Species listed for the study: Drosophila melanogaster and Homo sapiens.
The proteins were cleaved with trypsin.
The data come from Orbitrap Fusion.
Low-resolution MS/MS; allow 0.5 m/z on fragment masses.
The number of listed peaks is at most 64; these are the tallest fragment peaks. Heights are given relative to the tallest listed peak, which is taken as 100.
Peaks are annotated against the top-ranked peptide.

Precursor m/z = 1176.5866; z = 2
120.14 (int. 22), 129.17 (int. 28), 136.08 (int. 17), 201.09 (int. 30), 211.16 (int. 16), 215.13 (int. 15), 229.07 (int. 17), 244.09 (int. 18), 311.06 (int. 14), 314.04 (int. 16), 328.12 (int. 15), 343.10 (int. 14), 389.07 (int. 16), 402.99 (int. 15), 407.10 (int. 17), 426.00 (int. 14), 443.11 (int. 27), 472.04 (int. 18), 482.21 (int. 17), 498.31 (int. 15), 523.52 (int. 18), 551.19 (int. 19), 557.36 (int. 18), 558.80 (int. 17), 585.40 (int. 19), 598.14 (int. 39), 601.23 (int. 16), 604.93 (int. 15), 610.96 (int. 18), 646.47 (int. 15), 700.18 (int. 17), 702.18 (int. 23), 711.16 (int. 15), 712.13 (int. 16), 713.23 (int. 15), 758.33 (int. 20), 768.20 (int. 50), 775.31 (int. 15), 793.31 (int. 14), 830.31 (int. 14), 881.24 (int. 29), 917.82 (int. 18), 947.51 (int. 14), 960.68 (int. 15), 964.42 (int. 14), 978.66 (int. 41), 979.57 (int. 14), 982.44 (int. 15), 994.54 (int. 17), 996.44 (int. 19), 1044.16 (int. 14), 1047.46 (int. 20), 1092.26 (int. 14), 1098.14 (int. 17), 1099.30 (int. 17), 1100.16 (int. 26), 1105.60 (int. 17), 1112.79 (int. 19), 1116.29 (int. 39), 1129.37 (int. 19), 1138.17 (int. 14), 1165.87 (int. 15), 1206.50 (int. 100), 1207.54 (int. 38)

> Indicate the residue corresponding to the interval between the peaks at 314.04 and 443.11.
Spacing 129.07 -> glutamate (E), residue mass 129.04.

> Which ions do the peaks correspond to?
m/z 1206.50: y12
m/z 768.20: y8
m/z 598.14: y6
m/z 1207.54: y12 isotope
m/z 201.09: b2
m/z 881.24: y9
m/z 443.11: b4
m/z 702.18: b6
m/z 1047.46: b9
m/z 996.44: y10
m/z 136.08: imm Y
m/z 314.04: b3
m/z 711.16: y7

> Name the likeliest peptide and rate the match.
SLIEC[Carbamidomethyl]VETDVPIDLGLGSGSYK
P(correct): 99%
Other possibilities: n/a